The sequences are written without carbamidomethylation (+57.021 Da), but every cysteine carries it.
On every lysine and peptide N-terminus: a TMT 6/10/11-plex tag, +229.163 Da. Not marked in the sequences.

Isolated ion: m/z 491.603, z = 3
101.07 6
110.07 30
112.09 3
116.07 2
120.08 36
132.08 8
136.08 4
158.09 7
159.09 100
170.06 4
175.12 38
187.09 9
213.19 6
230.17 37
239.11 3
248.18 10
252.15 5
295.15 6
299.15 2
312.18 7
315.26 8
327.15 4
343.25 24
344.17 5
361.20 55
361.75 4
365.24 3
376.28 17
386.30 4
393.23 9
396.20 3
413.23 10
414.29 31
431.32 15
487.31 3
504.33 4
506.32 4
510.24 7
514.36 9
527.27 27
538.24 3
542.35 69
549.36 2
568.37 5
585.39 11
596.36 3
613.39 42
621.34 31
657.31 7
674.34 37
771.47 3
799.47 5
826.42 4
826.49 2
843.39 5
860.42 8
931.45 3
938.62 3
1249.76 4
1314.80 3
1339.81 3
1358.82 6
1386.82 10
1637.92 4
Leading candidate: LAQAWFNTHR
Match probability: 99%
Chemical formula: C65[13C]4H102N19[15N]O16
Calculated mass: 1471.7887 Da
Matched intensity: 70%
From protein: PAT complex subunit CCDC47 (CCDC47, Q96A33)
Organism: Homo sapiens
Order not fixed by the main ion series: none
Ion assignments: 159.09 (imm(W)); 542.35 (b3); 613.39 (b4); 175.12 (y1); 230.17 (whole tag); 674.34 (y5); 120.08 (imm(F)); 414.29 (b2); 110.07 (imm(H)); 527.27 (y4); 343.25 (b1); 585.39 (a4); 413.23 (y3); 514.36 (a3); 860.42 (y6); 315.26 (a1); 657.31 (y5-NH3); 158.09 (y1-NH3); 510.24 (y4-NH3); 312.18 (y2); 101.07 (imm(Q)); 295.15 (y2-NH3); 843.39 (y6-NH3); 799.47 (b5); 386.30 (a2); 771.47 (a5); 596.36 (b4-NH3); 239.11 (TH internal); 112.09 (imm(R-NH3)); 396.20 (y3-NH3); 931.45 (y7)

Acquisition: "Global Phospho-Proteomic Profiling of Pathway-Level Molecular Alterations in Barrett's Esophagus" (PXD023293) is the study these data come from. Sample species: Homo sapiens. Recorded for this sample: material: esophageal biopsy; multiplexed: Barrett's esophagus, paired adjacent normal and non-Barrett's control biopsies. Proteins were cut into peptides with trypsin. MS used: Q Exactive HF-X. Where isotope peaks gave a fragment's charge, it was converted to its singly charged m/z.